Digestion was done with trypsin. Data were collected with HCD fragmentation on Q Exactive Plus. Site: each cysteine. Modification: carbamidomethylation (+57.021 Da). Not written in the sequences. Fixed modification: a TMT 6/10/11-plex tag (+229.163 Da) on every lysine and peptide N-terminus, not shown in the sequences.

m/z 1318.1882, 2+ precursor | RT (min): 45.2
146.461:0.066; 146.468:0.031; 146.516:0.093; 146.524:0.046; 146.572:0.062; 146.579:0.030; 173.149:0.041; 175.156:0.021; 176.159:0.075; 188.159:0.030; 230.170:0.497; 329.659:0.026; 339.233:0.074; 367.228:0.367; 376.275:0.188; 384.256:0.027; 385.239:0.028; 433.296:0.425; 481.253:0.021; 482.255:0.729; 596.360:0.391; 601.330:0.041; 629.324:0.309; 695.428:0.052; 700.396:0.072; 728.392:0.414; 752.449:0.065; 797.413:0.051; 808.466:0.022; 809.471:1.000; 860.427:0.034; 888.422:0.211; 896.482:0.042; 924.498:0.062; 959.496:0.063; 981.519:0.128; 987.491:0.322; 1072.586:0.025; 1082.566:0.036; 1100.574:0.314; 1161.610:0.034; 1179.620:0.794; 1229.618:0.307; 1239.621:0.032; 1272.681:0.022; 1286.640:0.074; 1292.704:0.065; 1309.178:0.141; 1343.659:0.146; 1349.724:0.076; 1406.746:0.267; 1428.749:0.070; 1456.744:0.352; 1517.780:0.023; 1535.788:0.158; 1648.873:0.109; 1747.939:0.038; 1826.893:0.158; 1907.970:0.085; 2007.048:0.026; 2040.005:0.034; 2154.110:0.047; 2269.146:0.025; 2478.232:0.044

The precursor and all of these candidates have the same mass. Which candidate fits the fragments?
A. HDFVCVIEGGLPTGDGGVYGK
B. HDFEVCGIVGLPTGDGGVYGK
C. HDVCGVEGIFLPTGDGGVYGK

A
Matches among the b and y ions: 33 for A, 23 for B and 19 for C.

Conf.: very high, 99%
Labelled peaks: y1 (376.275), y2 (433.296), y3 (596.360), y4 (695.428), y5 (752.449), y6 (809.471), y7 (924.498), y8 (981.519), y9 (1082.566), y10 (1179.620), y11 (1292.704), y12 (1349.724), y13 (1406.746), y14 (1535.788), y15 (1648.873), y16 (1747.939), y17 (1907.970), y18 (2007.048), y19 (2154.110), y20 (2269.146), b1 (367.228), b2 (482.255), b3 (629.324), b4 (728.392), b5 (888.422), b6 (987.491), b7 (1100.574), b8 (1229.618), b9 (1286.640), b10 (1343.659), b11 (1456.744), b15 (1826.893), b18 (2040.005), y10-18 (1161.610), y14-18 (1517.780), a1 (339.233), a3 (601.330), a4 (700.396), a5 (860.427), a6 (959.496), a7 (1072.586), a11 (1428.749), precursor-18(2+) (1309.178), whole tag (230.170)